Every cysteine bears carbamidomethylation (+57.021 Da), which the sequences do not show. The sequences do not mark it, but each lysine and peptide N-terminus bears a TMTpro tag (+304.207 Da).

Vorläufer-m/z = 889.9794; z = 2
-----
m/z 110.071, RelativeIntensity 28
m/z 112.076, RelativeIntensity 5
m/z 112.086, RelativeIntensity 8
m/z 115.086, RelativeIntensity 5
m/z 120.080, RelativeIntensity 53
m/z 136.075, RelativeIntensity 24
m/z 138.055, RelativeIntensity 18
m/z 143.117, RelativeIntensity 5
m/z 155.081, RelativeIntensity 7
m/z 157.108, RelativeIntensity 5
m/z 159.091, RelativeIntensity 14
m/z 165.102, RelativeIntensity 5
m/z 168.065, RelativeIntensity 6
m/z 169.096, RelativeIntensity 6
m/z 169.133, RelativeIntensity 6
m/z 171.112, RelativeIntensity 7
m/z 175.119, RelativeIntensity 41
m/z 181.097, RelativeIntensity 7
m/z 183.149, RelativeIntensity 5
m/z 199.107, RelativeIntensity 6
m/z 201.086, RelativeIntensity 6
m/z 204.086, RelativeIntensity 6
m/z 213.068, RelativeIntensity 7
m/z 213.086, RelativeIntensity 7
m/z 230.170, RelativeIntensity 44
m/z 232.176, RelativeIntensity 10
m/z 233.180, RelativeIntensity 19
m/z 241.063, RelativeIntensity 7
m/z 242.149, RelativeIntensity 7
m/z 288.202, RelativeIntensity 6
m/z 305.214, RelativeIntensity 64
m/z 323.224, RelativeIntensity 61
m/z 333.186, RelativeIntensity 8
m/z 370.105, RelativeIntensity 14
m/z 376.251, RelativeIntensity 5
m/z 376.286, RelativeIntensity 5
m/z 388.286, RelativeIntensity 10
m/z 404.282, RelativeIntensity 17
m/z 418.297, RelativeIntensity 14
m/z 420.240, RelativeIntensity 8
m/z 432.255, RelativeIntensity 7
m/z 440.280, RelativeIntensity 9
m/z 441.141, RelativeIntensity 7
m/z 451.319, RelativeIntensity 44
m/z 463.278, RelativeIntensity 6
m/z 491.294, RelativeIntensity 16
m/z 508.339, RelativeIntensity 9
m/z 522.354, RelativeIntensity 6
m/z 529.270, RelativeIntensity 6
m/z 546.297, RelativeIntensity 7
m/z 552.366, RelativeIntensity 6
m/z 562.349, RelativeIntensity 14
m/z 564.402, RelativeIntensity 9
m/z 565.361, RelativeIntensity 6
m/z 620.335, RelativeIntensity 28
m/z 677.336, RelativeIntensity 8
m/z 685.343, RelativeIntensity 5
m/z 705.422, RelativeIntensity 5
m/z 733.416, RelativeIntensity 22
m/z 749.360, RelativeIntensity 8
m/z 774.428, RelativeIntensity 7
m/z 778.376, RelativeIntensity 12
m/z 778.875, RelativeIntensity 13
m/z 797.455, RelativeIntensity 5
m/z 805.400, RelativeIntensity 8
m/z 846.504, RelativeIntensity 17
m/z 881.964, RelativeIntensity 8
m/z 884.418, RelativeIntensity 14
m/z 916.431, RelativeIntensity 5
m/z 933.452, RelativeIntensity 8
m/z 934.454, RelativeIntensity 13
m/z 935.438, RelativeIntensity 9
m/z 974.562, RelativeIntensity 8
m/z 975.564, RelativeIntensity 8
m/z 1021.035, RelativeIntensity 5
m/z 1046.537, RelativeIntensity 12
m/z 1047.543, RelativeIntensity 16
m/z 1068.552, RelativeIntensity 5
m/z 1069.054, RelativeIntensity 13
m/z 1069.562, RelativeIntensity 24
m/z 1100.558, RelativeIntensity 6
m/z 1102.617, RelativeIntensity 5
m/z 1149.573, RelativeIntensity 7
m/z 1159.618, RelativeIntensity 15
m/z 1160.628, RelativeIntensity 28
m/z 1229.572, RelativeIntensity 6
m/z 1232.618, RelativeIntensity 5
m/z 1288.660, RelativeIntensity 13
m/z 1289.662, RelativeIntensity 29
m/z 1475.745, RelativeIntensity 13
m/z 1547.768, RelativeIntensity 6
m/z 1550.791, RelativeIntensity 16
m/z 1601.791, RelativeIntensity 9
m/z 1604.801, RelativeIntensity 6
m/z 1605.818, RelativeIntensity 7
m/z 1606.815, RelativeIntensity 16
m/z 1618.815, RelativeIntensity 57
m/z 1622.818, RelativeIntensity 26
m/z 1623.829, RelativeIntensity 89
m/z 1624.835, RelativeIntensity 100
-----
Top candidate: WELLQQMNVGTR, 99%
PTMs: only the fixed ones | Calculated mass: 1777.9470 Da | Mass error: -1.5 ppm | Protein match: Keratin, type II cytoskeletal 2 epidermal (KRT2, P35908) | Residues: 210-221 | Organism: Homo sapiens
Interpreted peaks: 175.119 -> y1, 333.186 -> y3, 432.255 -> y4, 546.297 -> y5, 677.336 -> y6, 805.400 -> y7, 933.452 -> y8, 1046.537 -> y9, 1159.618 -> y10, 1288.660 -> y11, 491.294 -> b1, 620.335 -> b2, 733.416 -> b3, 846.504 -> b4, 974.562 -> b5, 1102.617 -> b6, 157.108 -> y1-H2O, 529.270 -> y5-NH3, 916.431 -> y8-NH3, 705.422 -> a3, 112.086 -> Imm-R-NH3, 159.091 -> Imm-W, 305.214 -> cleaved tag, 975.564 -> b5 M+1, 1047.543 -> y9 M+1

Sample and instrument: Taxon: Homo sapiens. The protease used was trypsin. Acquired on Orbitrap Exploris 480 with HCD.